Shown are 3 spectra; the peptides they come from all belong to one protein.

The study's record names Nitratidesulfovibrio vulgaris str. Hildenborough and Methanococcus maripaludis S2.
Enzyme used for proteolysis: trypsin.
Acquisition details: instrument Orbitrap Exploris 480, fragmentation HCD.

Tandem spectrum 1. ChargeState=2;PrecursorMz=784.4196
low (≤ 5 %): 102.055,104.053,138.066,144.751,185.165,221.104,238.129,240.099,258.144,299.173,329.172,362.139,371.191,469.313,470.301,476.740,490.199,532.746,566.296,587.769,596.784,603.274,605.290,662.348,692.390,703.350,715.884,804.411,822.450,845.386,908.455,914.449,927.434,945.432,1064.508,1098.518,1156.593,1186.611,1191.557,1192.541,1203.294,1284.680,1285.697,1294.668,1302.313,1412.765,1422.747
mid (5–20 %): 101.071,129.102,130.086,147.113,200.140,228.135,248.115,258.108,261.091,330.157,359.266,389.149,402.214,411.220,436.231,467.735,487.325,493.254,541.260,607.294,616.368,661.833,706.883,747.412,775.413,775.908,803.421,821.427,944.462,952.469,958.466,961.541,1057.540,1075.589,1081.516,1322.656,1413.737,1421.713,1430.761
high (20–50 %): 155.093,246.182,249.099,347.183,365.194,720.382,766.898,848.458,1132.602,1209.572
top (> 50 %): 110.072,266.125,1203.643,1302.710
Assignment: HQVAGNITMEQIVK (confidence 99%)
Fragment assignments: 147.113 = y1 +K | 246.182 = y2 +V | 359.266 = y3 +I | 487.325 = y4 +Q | 616.368 = y5 +E | 747.412 = y6 +M | 848.458 = y7 +T | 961.541 = y8 +I | 1075.589 = y9 +N | 1132.602 = y10 +G | 1203.643 = y11 +A | 1302.710 = y12 +V | 1430.761 = y13 +Q | 715.884 = y13^2 | 266.125 = b2 +HQ | 365.194 = b3 +V | 436.231 = b4 +A | 493.254 = b5 +G | 607.294 = b6 +N | 720.382 = b7 +I | 821.427 = b8 +T | 411.220 = b8^2 | 952.469 = b9 +M | 476.740 = b9^2 | 1081.516 = b10 +E | 541.260 = b10^2 | 1209.572 = b11 +Q | 605.290 = b11^2 | 1322.656 = b12 +I | 661.833 = b12^2 | 1421.713 = b13 +V | 129.102 = y1-H2O | 130.086 = y1-NH3 | 469.313 = y4-H2O | 470.301 = y4-NH3 | 1186.611 = y11-NH3 | 1285.697 = y12-NH3 | 1412.765 = y13-H2O | 1413.737 = y13-NH3 | 706.883 = y13-H2O^2 | 248.115 = b2-H2O | 249.099 = b2-NH3 | 347.183 = b3-H2O | 703.350 = b7-NH3 | 803.421 = b8-H2O | 804.411 = b8-NH3 | 402.214 = b8-H2O^2 | 467.735 = b9-H2O^2 | 532.746 = b10-NH3^2 | 1191.557 = b11-H2O | 1192.541 = b11-NH3 | 238.129 = a2 | 692.390 = a7 | 1294.668 = a12 | 775.413 = prec-H2O^2 | 775.908 = prec-NH3^2 | 200.140 = internal-QV-CO | 228.135 = internal-QV | 240.099 = internal-EQ-H2O | 258.108 = internal-EQ | 261.091 = internal-ME | 299.173 = internal-QVA | 362.139 = internal-TME | 371.191 = internal-EQI | 389.149 = internal-MEQ | 490.199 = internal-TMEQ | 101.071 = Q immonium | 102.055 = E immonium | 104.053 = M immonium | 110.072 = H immonium

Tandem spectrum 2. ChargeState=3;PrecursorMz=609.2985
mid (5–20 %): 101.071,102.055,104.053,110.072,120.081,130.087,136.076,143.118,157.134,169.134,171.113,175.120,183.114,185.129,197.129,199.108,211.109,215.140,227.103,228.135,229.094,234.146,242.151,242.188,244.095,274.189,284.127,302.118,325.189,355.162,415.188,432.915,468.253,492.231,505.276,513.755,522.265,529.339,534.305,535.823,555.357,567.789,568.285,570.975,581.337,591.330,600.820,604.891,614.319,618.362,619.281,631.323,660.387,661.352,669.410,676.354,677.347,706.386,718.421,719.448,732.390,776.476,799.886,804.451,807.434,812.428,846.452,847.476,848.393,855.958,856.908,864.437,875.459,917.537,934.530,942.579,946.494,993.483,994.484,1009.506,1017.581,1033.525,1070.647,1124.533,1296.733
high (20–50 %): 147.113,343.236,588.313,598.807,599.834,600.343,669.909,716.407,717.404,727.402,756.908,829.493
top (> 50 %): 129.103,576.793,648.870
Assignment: INNMTKDYEGMSVPVK (confidence 90%)
Fragment assignments: 147.113 = y1 +K | 343.236 = y3 +PV | 529.339 = y5 +SV | 660.387 = y6 +M | 717.404 = y7 +G | 846.452 = y8 +E | 1009.506 = y9 +Y | 1124.533 = y10 +D | 677.347 = y12^2 +TK | 799.886 = y14^2 +NM | 856.908 = y15^2 +N | 228.135 = b2 +IN | 129.103 = y1-H2O | 130.087 = y1-NH3 | 848.393 = y15-NH3^2 | 211.109 = b2-NH3 | 102.055 = E immonium | 104.053 = M immonium | 136.076 = Y immonium
Probably mixed in: IKELGGEPTTDPEGAIIKGQEVR (4+), giving 175.120 = y1 | 242.188 = b2 | 274.189 = y2 | 588.313 = y5 | 716.407 = y6 | 727.402 = b7 | 829.493 = y7 | 942.579 = y8 | 1296.733 = y12

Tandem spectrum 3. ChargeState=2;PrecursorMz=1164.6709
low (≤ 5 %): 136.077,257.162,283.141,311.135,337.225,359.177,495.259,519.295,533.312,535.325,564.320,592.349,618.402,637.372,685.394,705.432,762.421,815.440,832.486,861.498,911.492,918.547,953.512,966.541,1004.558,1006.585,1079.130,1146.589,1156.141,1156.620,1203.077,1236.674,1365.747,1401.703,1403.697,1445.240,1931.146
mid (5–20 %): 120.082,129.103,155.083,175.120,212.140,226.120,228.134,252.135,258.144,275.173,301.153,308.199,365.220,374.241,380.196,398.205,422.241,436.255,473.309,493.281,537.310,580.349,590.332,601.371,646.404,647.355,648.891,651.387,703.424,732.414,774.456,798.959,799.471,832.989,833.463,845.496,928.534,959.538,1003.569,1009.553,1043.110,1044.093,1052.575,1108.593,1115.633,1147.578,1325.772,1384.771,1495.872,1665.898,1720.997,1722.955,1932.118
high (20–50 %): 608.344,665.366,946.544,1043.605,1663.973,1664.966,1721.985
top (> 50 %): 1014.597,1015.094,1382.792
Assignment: ATAGPPLGPAIGPLGVNIMQVVQK (confidence 99%)
Fragment assignments: 275.173 = y2 +QK | 374.241 = y3 +V | 473.309 = y4 +V | 601.371 = y5 +Q | 732.414 = y6 +M | 845.496 = y7 +I | 959.538 = y8 +N | 1115.633 = y10 +GV | 1325.772 = y12 +PL | 1382.792 = y13 +G | 1495.872 = y14 +I | 1663.973 = y16 +PA | 832.486 = y16^2 | 1720.997 = y17 +G | 1931.146 = y19 +PL | 1014.597 = y20^2 +P | 1043.110 = y21^2 +G | 301.153 = b4 | 398.205 = b5 +P | 495.259 = b6 +P | 608.344 = b7 +L | 665.366 = b8 +G | 762.421 = b9 +P | 833.463 = b10 +A | 946.544 = b11 +I | 1003.569 = b12 +G | 129.103 = y1-H2O | 257.162 = y2-H2O | 258.144 = y2-NH3 | 1365.747 = y13-NH3 | 155.083 = b2-H2O | 226.120 = b3-H2O | 283.141 = b4-H2O | 380.196 = b5-H2O | 590.332 = b7-H2O | 647.355 = b8-H2O | 815.440 = b10-H2O | 928.534 = b11-H2O | 580.349 = a7 | 637.372 = a8 | 918.547 = a11 | 1156.141 = prec-NH3^2 | 228.134 = internal-NI | 252.135 = internal-GPP | 308.199 = internal-PPL | 359.177 = internal-NIM | 365.220 = internal-GPPL | 436.255 = internal-PLGPA | 533.312 = internal-PPLGPA | 832.989 = y16^2+i | 1015.094 = y20^2+i | 1043.605 = y21^2+i | 1664.966 = y16+i

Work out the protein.
Large ribosomal subunit protein uL11 (rpl11, P62445, Methanococcus maripaludis).

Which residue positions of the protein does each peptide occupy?
ATAGPPLGPAIGPLGVNIMQVVQK (15-38), INNMTKDYEGMSVPVK (39-54), HQVAGNITMEQIVK (92-105).

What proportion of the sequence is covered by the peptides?
Residue count: 54 covered of 159 total (34%).